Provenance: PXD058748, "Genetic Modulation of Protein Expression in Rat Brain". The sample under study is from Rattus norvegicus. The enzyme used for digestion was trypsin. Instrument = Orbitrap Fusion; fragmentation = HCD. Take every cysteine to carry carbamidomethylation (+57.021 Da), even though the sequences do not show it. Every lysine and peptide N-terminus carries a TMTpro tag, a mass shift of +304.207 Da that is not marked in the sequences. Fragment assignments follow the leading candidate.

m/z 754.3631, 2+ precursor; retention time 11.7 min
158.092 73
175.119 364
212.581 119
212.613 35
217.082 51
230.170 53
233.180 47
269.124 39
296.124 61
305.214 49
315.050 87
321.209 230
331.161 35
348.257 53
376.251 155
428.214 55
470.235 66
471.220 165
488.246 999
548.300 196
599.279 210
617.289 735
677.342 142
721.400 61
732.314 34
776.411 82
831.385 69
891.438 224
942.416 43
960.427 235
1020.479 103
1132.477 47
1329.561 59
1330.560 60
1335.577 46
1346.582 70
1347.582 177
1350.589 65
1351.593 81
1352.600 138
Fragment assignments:
| m/z | ion |
|---|---|
| 175.12 | y1 |
| 488.25 | y4 |
| 617.29 | y5 |
| 732.31 | y6 |
| 831.39 | y7 |
| 960.43 | y8 |
| 1132.48 | y10 |
| 376.25 | b1 |
| 548.30 | b3 |
| 677.34 | b4 |
| 776.41 | b5 |
| 891.44 | b6 |
| 1020.48 | b7 |
| 158.09 | y1-NH3 |
| 470.24 | y4-H2O |
| 471.22 | y4-NH3 |
| 599.28 | y5-H2O |
| 942.42 | y8-H2O |
| 348.26 | a1 |
| 217.08 | int SE |
| 305.21 | intact tag |
Proposed peptides: {"AGDEVDEPSER": "99%"}
Modifications: only the fixed ones | Molecular formula: C55[13C]7H99N15[15N]2O26 | Precursor mass error: -0.4 ppm | Bond coverage: 7 of 10 | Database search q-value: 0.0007 | Protein's organism: Rattus norvegicus | Measured neutral mass: 1506.712 Da | Order not shown by the fragments: G2-D3, P8-E10